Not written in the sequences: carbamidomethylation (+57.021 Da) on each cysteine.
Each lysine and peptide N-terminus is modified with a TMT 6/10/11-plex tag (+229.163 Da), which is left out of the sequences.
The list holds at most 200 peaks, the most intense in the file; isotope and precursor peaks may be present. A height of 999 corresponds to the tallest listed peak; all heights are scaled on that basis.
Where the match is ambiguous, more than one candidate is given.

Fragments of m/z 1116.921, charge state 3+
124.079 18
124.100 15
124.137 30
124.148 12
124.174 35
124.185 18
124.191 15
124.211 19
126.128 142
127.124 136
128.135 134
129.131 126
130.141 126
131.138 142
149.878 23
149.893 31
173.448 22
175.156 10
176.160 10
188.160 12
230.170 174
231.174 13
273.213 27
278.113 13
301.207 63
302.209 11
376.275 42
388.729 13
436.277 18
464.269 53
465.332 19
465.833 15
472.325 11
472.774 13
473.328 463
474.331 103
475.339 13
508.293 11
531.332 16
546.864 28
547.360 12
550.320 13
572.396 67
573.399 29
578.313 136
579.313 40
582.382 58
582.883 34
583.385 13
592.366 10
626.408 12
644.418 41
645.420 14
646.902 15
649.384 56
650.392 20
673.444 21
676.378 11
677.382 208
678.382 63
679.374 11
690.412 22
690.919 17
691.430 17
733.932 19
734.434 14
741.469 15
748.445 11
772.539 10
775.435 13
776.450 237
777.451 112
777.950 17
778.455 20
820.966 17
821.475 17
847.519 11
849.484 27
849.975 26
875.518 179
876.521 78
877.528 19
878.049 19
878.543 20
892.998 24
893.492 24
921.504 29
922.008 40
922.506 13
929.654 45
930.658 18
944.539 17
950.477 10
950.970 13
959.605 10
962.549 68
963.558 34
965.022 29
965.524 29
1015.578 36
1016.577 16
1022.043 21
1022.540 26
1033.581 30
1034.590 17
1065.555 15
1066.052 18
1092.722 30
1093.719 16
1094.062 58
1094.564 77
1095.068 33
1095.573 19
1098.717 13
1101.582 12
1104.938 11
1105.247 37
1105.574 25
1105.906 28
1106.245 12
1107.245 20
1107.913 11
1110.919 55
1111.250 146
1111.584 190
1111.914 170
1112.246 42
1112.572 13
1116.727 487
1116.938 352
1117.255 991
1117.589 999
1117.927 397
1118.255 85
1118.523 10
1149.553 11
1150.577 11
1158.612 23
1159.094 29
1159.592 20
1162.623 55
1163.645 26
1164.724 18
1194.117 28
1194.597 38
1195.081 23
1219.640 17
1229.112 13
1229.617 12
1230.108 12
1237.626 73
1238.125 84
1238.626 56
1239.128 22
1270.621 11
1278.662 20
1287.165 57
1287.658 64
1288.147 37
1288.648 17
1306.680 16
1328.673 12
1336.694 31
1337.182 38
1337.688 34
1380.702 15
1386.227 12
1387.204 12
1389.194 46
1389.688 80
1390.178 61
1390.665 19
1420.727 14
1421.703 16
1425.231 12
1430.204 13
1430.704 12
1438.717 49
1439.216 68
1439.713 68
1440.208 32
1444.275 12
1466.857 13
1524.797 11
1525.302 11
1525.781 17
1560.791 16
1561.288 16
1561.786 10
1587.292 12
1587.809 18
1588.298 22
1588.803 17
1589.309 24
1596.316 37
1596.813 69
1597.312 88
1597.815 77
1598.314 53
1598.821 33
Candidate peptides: {"AYNVVVSAEGSNSGSGSSSSEAYKVPK": 0.99}
Mods: only the fixed ones | Formula: C136[13C]12H237N34[15N]3O50 | Measured neutral mass: 3347.741 Da | Order taken from the database: none
Labelled peaks: 126.128 reporter ion, 127.124 reporter ion, 128.135 reporter ion, 129.131 reporter ion, 130.141 reporter ion, 131.138 reporter ion, 230.170 whole tag, 231.174 whole tag isotope, 273.213 a1, 278.113 int(YN), 301.207 b1, 302.209 b1 isotope, 376.275 y1, 436.277 a2, 464.269 b2, 465.332 y4++, 465.833 y4++ isotope, 473.328 y2, 474.331 y2 isotope, 475.339 y2 2nd isotope, 546.864 y5++, 547.360 y5++ isotope, 550.320 a3, 572.396 y3, 573.399 y3 isotope, 578.313 b3, 579.313 b3 isotope, 582.382 y6++, 582.883 y6++ isotope, 583.385 y6++ 2nd isotope, 592.366 int(AYK), 646.902 y7++, 649.384 a4, 650.392 a4 isotope, 677.382 b4, 678.382 b4 isotope, 690.412 y8++, 690.919 y8++ isotope, 691.430 int(AYKV), 733.932 y9++, 734.434 y9++ isotope, 776.450 b5, 777.451 b5 isotope, 778.455 b5 2nd isotope, 820.966 y11++, 847.519 a6, 849.484 y12++, 875.518 b6, 876.521 b6 isotope, 877.528 b6 2nd isotope, 892.998 y13++, 893.492 y13++ isotope, 921.504 y14++, 922.008 y14++ isotope, 922.506 y14++ 2nd isotope, 929.654 y4, 930.658 y4 isotope, 944.539 b7-H2O, 962.549 b7, 963.558 b7 isotope, 965.022 y15++, 965.524 y15++ isotope, 1015.578 b8-H2O, 1016.577 b8-H2O isotope, 1022.043 y16++, 1022.540 y16++ isotope, 1033.581 b8, 1034.590 b8 isotope, 1065.555 y17++, 1066.052 y17++ isotope, 1092.722 y5, 1093.719 y5 isotope, 1094.062 y18++, 1094.564 y18++ isotope, 1095.068 y18++ 2nd isotope, 1095.573 y18++ 3rd isotope, 1110.919 p-H2O+++, 1111.250 p-NH3+++, 1111.584 p-NH3+++ isotope, 1111.914 p-NH3+++ 2nd isotope, 1112.246 p-NH3+++ 3rd isotope, 1162.623 b9, 1194.117 y20++, 1219.640 b10, 1229.112 y21-NH3++, 1229.617 y21-NH3++ isotope, 1237.626 y21++, 1238.125 y21++ isotope, 1238.626 y21++ 2nd isotope, 1239.128 y21++ 3rd isotope, 1278.662 y22-NH3++, 1287.165 y22++, 1287.658 y22++ isotope, 1306.680 b11, 1336.694 y23++, 1386.227 y24++, 1389.194 b24++, 1389.688 b24++ isotope, 1420.727 b12, 1430.204 b25-NH3++, 1430.704 b25-NH3++ isotope, 1438.717 b25++, 1439.216 b25++ isotope, 1439.713 b25++ 2nd isotope, 1440.208 b25++ 3rd isotope, 1466.857 y9, 1524.797 y26++, 1525.302 y26++ isotope

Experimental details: Source organism: Arabidopsis thaliana. Sample conditions: material: seedling. enzyme=trypsin. Acquisition: HCD on Q Exactive.